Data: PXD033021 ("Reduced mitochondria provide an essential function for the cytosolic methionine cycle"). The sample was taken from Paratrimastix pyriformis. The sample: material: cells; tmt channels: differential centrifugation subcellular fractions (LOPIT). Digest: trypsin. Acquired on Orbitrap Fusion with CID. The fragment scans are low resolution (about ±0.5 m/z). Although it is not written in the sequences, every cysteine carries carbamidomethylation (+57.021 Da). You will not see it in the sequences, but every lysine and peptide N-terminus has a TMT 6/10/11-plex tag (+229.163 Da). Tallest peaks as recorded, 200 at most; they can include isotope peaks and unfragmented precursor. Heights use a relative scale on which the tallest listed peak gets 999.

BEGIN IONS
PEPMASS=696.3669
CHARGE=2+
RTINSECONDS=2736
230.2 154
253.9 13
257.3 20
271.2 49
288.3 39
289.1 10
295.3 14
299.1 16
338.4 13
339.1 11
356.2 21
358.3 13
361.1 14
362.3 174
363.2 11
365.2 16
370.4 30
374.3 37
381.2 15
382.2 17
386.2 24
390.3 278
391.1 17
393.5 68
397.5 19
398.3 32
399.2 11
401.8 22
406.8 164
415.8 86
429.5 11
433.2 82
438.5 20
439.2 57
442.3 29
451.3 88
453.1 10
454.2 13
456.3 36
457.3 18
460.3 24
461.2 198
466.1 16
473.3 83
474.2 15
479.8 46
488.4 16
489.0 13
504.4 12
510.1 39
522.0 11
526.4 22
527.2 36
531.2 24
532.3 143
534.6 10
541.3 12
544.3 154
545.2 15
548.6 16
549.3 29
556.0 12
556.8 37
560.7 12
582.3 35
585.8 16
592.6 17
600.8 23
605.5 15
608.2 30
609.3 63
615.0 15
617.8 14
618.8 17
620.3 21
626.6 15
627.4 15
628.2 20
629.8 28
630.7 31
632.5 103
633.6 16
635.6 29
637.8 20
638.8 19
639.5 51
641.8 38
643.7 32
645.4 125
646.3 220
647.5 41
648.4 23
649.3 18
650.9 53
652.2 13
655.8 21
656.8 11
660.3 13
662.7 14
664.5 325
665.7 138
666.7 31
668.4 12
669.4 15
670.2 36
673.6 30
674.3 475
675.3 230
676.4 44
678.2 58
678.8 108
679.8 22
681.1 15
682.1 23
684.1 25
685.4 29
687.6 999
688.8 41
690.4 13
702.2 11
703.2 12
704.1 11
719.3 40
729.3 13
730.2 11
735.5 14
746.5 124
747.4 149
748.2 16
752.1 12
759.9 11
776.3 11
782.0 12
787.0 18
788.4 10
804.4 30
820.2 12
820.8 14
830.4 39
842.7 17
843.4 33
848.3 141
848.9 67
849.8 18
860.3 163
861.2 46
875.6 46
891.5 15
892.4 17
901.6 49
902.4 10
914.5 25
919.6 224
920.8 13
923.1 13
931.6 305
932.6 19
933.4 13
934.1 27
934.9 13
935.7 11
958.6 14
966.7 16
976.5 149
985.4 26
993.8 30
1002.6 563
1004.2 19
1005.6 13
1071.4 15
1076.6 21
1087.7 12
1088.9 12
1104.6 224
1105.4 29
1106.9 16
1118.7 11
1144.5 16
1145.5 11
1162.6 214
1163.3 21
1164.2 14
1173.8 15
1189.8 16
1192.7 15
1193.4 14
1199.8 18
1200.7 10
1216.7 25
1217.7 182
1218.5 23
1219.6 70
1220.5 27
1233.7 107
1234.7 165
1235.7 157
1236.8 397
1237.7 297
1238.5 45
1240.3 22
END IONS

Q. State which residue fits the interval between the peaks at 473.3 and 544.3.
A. The residue matching the gap of 71.0 is alanine (A), residue mass 71.0.

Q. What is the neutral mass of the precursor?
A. Evaluating 2 × (m/z − 1.00728) gives 1390.719 Da.

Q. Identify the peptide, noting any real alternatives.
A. CAANTTAGQLR (prob. 99%)

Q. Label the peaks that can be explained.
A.
y2-NH3 271.2
y2 288.3
a1 362.3
b1 390.3
b1+i 391.1
y3-H2O 398.3
y3-H2O+i 399.2
a2 433.2
y4-NH3 456.3
b2 461.2
y4 473.3
y4+i 474.2
b3 532.3
y5 544.3
y5+i 545.2
y6 645.4
b4 646.3
prec-H2O(2+) 687.6
y7 746.5
b5 747.4
b5+i 748.2
b6-H2O 830.4
b7-H2O 901.6
b7-H2O+i 902.4
y9-NH3 914.5
b7 919.6
y9 931.6
y9+i 932.6
b8 976.5
y10 1002.6
a9 1076.6
b9 1104.6
b9+i 1105.4
b10 1217.7
b10+i 1218.5

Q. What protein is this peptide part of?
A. Eukaryotic translation initiation factor 5B (PAPYR_201, A0ABQ8UV46), residues 401 to 411.

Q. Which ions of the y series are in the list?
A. y2, y4, y5, y6, y7, y9 and y10.

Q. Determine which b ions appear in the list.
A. b1, b2, b3, b4, b5, b7, b8, b9 and b10.